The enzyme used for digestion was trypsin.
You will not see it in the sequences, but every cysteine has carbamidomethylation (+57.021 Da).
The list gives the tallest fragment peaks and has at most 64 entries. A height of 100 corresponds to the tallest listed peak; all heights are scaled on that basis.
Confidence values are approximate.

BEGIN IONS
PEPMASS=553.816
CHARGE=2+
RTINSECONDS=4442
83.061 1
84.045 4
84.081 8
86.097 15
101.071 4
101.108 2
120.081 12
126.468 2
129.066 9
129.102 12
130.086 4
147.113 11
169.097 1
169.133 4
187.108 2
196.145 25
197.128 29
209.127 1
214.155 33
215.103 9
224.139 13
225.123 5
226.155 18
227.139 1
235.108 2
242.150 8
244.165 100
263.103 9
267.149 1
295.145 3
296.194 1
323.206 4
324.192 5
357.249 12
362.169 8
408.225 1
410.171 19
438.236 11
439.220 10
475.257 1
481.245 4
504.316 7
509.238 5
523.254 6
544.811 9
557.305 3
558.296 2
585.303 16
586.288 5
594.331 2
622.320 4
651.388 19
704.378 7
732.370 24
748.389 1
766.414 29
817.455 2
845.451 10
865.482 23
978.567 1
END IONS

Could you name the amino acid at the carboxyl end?
The residue is lysine (K).

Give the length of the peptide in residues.
It contains 9 residues.

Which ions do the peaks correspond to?
84.045 -> Imm-Q-NH3 | 84.081 -> Imm-K-NH3 | 86.097 -> Imm-L/I | 101.071 -> a1 | 101.108 -> Imm-K | 120.081 -> Imm-F | 129.102 -> y1-H2O | 130.086 -> y1-NH3 | 147.113 -> y1 | 187.108 -> internal-VD-CO | 214.155 -> a2 | 215.103 -> internal-VD | 224.139 -> b2-H2O | 225.123 -> b2-NH3 | 226.155 -> y2-H2O | 227.139 -> y2-NH3 | 235.108 -> internal-DF-CO | 242.150 -> b2 | 244.165 -> y2 | 263.103 -> internal-DF | 267.149 -> internal-FF-CO | 295.145 -> internal-FF | 323.206 -> b3-H2O | 324.192 -> b3-NH3 | 357.249 -> y3 | 362.169 -> internal-VDF | 408.225 -> internal-FFL | 410.171 -> internal-DFF | 438.236 -> b4-H2O | 439.220 -> b4-NH3 | 475.257 -> internal-IVDF | 504.316 -> y4 | 509.238 -> internal-VDFF | 523.254 -> internal-DFFL | 544.811 -> precursor-H2O^2 | 585.303 -> b5-H2O | 586.288 -> b5-NH3 | 651.388 -> y5 | 732.370 -> b6-H2O | 766.414 -> y6 | 845.451 -> b7-H2O | 865.482 -> y7 | 978.567 -> y8

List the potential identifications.
QIVDFFLPK, confident

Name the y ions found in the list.
y1, y2, y3, y4, y5, y6, y7 and y8.

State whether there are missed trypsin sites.
No missed sites.